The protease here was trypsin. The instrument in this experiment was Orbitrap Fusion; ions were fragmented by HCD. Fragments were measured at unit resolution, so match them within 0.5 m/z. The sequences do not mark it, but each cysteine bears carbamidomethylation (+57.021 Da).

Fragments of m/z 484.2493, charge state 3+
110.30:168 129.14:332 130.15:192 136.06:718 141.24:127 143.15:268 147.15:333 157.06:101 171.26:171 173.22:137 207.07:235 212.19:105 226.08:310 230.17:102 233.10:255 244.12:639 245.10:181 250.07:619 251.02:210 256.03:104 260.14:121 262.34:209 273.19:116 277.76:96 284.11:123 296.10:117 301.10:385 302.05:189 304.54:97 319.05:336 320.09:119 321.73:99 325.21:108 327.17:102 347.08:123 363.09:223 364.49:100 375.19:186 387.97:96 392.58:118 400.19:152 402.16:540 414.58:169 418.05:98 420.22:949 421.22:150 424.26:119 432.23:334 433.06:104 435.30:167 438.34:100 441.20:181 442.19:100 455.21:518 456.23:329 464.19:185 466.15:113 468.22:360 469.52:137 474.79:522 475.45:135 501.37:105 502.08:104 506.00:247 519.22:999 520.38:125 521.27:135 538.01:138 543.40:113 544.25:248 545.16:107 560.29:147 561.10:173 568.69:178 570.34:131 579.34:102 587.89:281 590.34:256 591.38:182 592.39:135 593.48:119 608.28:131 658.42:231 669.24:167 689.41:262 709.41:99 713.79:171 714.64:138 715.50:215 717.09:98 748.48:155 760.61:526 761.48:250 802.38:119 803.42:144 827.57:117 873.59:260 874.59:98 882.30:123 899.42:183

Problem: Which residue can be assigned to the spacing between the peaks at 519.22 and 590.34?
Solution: The distance between the peaks is 71.12, which fits the residue mass of alanine (A), 71.04.

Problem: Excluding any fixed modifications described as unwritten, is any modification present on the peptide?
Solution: No, none.

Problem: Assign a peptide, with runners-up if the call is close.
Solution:
1. NYYHIGIAVGTDK (prob. 0.99)

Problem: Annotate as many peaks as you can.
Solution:
- y1+, 147.15
- y4+, 420.22
- y5+, 519.22
- y6+, 590.34
- y9+, 873.59
- y10++, 506.00
- b3+, 441.20
- y1-H2O+, 129.14
- b4-H2O+, 560.29
- a2+, 250.07
- b2-H2O+ or y5++, 260.14
- immonium Y, 136.06
- y4+ 13C, 421.22
- y5+ 13C, 520.38
- y9+ 13C, 874.59

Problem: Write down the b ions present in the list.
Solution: b3.

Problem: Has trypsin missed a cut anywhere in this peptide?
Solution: No missed cleavages.

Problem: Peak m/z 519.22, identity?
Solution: Ion y5+ is the peak at m/z 519.22: the last 5 residues (VGTDK), charge 1+.

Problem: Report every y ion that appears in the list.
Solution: y1, y4, y5, y6, y9 and y10.